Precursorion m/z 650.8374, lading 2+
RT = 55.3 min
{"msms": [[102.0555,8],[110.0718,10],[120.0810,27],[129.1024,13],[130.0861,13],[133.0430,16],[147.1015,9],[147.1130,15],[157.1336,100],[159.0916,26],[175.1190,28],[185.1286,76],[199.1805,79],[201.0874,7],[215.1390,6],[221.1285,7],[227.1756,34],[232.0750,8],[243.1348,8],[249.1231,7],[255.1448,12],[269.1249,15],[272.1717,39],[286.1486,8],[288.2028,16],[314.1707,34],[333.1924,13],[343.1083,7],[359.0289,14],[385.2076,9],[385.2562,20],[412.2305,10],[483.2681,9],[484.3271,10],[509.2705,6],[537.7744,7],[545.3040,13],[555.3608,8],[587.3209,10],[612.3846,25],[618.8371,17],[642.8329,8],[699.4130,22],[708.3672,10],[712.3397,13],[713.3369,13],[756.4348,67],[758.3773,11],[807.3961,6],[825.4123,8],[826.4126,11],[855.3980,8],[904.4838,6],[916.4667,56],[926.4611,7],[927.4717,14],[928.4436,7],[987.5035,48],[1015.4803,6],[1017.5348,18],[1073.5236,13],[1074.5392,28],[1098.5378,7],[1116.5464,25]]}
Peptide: ALEAC(+57.02)GSGAVLPR 99%
Precursor error: -0.2 ppm
Share of listed intensity explained: 53%
Bonds covered: 11 of 12
Species: Chlamydomonas reinhardtii
Precursor neutral mass: 1299.660 Da
Assigned peaks:
- y(1), 175.1190
- y(2), 272.1717
- y(3), 385.2562
- y(4), 484.3271
- y(5), 555.3608
- y(6), 612.3846
- y(7), 699.4130
- y(8), 756.4348
- y(9), 916.4667
- y(10), 987.5035
- y(11), 1116.5464
- b(2), 185.1286
- b(3), 314.1707
- b(4), 385.2076
- y(2)-17, 255.1448
- y(11)-18, 1098.5378
- a(2), 157.1336
- int EA, 201.0874
- int LE-28, 215.1390
- int AC(+57.02), 232.0750
- int LE, 243.1348
- immonium E, 102.0555
- immonium C(cam), 133.0430

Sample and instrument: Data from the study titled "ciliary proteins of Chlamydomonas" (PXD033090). Sample organism: Chlamydomonas reinhardtii. Sample details: strain: 21gr (CC-1690, mt+); genotype: wild type; material: cilia. The digest was prepared with trypsin. MS2 spectra: HCD, acquired on Q Exactive HF.